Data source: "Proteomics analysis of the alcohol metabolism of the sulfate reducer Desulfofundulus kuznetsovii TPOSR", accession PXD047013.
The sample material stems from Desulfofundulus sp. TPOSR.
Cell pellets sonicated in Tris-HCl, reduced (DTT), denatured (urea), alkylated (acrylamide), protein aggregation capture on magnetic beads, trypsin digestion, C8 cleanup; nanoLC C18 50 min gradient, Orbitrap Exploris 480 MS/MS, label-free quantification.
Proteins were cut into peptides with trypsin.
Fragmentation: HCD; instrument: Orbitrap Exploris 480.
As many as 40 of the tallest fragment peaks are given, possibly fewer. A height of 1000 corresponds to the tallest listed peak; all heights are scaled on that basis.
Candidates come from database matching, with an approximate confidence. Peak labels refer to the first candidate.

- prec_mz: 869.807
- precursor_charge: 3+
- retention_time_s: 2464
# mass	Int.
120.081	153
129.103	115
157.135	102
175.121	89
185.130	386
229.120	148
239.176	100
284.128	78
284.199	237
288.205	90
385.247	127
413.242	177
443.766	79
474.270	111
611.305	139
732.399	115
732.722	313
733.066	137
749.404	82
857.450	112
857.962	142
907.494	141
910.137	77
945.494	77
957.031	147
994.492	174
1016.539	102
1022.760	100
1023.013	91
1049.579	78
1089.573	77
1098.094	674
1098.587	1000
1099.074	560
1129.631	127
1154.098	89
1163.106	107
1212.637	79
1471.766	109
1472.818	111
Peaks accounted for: 175.121 [y1], 288.205 [y2], 474.270 [y4], 945.494 [y8], 1016.539 [y9], 1129.631 [y10], 1471.766 [y13], 857.450 [y15^2+], 1049.579 [y19^2+], 1098.094 [y20^2+], 185.130 [b2], 284.199 [b3], 413.242 [b4], 1089.573 [y20-NH3^2+], 1154.098 [y21-NH3^2+], 157.135 [a2], 385.247 [a4], 284.128 [int. EPG], 611.305 [int. PGEVVE], 1098.587 [y20^2+ isotope]
ID: LAVEPGEVVEIDQVLAVEKDGELR
Estimated probability: 0.90
Modified residues: none | Theoretical neutral mass: 2606.3803 Da | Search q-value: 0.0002 | Order not shown by the fragments: L1-A2, G6-V9, E10-I11, D12-V14, V17-D20, G21-E22